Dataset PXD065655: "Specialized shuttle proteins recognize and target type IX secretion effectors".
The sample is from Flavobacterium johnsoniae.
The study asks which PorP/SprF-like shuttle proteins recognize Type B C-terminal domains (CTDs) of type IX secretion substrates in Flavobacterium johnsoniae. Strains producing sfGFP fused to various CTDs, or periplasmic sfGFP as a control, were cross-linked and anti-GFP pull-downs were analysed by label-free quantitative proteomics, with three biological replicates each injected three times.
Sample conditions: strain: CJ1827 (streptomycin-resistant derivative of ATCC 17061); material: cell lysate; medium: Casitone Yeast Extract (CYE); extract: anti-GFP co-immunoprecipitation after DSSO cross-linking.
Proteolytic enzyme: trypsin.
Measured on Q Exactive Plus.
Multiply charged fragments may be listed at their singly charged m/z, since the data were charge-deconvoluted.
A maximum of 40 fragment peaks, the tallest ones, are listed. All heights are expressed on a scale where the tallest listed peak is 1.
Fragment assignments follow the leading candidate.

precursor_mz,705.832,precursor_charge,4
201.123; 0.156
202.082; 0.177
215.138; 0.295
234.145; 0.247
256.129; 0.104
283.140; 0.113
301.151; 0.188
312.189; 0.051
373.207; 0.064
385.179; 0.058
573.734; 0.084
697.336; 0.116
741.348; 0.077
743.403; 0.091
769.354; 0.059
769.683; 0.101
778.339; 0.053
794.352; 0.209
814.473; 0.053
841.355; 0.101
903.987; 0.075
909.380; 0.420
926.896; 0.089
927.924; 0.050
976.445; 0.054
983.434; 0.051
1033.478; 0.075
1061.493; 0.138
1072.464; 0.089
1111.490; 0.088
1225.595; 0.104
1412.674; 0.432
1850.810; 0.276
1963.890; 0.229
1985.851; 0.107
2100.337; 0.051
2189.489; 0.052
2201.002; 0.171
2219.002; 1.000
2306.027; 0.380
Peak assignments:
* 234.145 = y2 +SK
* 794.352 = y7
* 909.380 = y8 +N[Deamidated]
* 1850.810 = y16
* 1963.890 = y17 +L
* 1061.493 = y19²⁺ +GT
* 2219.002 = y20 +P
* 2306.027 = y21 +S
* 769.354 = y21³⁺
* 202.082 = b2 +NS
* 301.151 = b3 +V
* 2201.002 = y20-H2O
* 283.140 = b3-H2O
* 385.179 = b4-NH3
* 201.123 = internal-VT
* 215.138 = internal-TL
* 256.129 = internal-PGT
* 769.683 = y21³⁺ iso1
Best hit: NSVTLSPGTLGLSDKDYYN[Deamidated]SDDKDSK
Probability correct: 90%
Modifications: deamidation on N19
Formula: C119H186N30O49
Calculated monoisotopic mass: 2819.2985 Da
Species: Flavobacterium johnsoniae
Stretches of unproven order: N1-S2, T4-L5, G8-T9, G11-Y18, S20-D24, S25-K26